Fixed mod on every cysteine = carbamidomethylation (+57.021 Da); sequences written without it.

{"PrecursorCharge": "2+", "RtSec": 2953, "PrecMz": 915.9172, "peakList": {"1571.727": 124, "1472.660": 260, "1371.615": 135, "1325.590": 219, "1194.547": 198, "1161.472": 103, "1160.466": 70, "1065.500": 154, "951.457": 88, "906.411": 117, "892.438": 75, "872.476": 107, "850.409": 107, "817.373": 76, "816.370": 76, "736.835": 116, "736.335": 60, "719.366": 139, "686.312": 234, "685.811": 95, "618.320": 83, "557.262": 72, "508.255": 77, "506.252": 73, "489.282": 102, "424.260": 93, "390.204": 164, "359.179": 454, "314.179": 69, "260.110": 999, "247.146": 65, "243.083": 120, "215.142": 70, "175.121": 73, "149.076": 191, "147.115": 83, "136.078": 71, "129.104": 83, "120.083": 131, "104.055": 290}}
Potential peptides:
1) MQVFMENTMTEVNEK [0.99]
Modified residues: none
Elemental formula: C76H123N19O27S3
Calculated mass: 1829.7998 Da
Cleavages seen: 11 of 14
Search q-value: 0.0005
Protein match: Penicillin-binding protein (CKN69_12160, A0A2R8A1Y5)
Residues: 256-270
Organism: Carnobacterium divergens
Order not shown by the fragments: M1-Q2, E11-V12, N13-E14
Ion assignments:
147.115: y1
390.204: y3
618.320: y5
719.366: y6
850.409: y7
951.457: y8
1065.500: y9
1194.547: y10
1325.590: y11
1472.660: y12
736.835: y12(2+)
1571.727: y13
260.110: b2
359.179: b3
506.252: b4
129.104: y1-18
243.083: b2-17
247.146: int VF
104.055: immonium M
120.083: immonium F

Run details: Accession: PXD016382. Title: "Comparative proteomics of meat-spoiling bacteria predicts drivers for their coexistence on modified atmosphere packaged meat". The sample: material: bacterial cells; medium: meat simulation medium; time: exponential growth phase. For digestion, trypsin was used. Spectra from Q Exactive HF-X, fragmentation method HCD.